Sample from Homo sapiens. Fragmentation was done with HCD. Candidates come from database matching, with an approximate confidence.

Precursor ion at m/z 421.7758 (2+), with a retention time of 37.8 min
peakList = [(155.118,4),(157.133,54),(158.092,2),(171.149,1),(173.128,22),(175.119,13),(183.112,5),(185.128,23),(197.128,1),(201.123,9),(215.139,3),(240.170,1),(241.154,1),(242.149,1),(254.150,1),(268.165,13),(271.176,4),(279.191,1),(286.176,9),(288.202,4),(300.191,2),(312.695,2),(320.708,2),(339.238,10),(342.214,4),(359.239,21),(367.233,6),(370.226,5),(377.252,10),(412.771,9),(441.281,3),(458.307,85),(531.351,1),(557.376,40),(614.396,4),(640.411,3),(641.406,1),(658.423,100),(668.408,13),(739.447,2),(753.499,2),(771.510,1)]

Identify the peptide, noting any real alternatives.
ALTVVALR
Reliability: 99%

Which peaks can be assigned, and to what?
y_1 175.119, y_2 288.202, y_3 359.239, y_4 458.307, y_5 557.376, y_5²⁺ 279.191, y_6 658.423, y_7 771.510, b_2 185.128, b_3 286.176, y_1-NH3 158.092, y_2-NH3 271.176, y_3-NH3 342.214, y_4-NH3 441.281, y_6-H2O 640.411, y_6-H2O²⁺ 320.708, y_7-H2O 753.499, y_7-H2O²⁺ 377.252, b_3-H2O 268.165, b_4-H2O 367.233, a_2 157.133, parent-H2O²⁺ 412.771, int(TV-CO) 173.128, int(TV-H2O) 183.112, int(LT-H2O) 197.128, int(TV) 201.123, int(LT) 215.139, int(TVV) 300.191